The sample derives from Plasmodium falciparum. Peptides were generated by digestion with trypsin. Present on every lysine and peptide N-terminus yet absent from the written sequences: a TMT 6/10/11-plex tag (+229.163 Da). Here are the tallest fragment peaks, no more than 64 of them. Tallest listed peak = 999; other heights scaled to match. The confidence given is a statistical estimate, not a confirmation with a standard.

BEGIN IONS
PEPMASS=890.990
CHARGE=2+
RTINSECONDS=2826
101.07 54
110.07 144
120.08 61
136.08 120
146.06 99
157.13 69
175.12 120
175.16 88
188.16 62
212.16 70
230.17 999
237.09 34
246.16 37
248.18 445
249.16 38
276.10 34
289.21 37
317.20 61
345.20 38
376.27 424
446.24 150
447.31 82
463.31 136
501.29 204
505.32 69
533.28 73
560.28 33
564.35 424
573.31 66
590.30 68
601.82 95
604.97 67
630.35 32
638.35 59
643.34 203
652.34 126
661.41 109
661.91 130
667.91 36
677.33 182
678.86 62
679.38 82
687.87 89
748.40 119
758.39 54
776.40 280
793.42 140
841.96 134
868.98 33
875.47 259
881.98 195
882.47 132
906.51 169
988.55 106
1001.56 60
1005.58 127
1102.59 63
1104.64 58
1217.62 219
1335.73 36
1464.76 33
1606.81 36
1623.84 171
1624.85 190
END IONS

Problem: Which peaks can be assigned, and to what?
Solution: 376.27 is y1 +K; 463.31 is y2 +S; 564.35 is y3 +T; 679.38 is y4 +D; 793.42 is y5 +N; 906.51 is y6 +L; 1005.58 is y7 +V; 1104.64 is y8 +V; 1335.73 is y11 +SGS; 1464.76 is y12 +E; 317.20 is b1 +S; 446.24 is b2 +E; 533.28 is b3 +S; 590.30 is b4 +G; 677.33 is b5 +S; 776.40 is b6 +V; 875.47 is b7 +V; 988.55 is b8 +L; 1102.59 is b9 +N; 1217.62 is b10 +D; 758.39 is b6-H2O; 289.21 is a1; 748.40 is a6; 881.98 is prec-H2O++; 882.47 is prec-NH3++; 230.17 is cleaved tag

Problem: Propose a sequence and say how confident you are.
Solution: SESGSVVLNDTSK
Estimated confidence: high